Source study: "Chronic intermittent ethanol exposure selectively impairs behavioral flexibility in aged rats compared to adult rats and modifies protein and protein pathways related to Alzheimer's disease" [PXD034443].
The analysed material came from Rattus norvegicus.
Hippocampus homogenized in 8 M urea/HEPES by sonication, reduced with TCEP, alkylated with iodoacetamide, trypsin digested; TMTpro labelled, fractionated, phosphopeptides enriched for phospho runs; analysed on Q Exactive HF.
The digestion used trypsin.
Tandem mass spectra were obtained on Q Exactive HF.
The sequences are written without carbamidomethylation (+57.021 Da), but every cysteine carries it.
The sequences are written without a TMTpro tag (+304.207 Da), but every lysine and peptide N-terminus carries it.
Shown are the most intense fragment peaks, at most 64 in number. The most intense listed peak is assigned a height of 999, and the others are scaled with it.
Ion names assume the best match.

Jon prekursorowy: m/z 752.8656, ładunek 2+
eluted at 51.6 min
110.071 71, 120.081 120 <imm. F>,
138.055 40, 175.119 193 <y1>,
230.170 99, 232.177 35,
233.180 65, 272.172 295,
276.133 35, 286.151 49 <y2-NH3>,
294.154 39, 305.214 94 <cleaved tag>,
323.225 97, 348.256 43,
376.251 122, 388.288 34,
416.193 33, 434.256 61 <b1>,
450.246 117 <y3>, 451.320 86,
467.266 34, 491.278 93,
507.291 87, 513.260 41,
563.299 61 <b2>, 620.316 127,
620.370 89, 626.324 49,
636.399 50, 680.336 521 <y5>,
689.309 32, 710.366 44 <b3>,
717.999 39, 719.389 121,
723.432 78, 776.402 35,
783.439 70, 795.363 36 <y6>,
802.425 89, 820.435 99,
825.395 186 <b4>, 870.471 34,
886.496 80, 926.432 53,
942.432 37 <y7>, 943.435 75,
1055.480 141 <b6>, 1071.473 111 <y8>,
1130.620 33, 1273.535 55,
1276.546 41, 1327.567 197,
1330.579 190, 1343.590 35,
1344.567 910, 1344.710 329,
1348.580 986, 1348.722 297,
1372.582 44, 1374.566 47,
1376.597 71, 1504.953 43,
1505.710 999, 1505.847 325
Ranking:
- EEFDTEFQR	firm, 99%
Mods: only the fixed ones | Chemical formula: C60[13C]7H98N14[15N]2O23 | Backbone bonds with an ion: 6 of 8 | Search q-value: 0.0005 | Precursor neutral mass: 1503.717 Da | Order not shown by the fragments: T5-E6, F7-Q8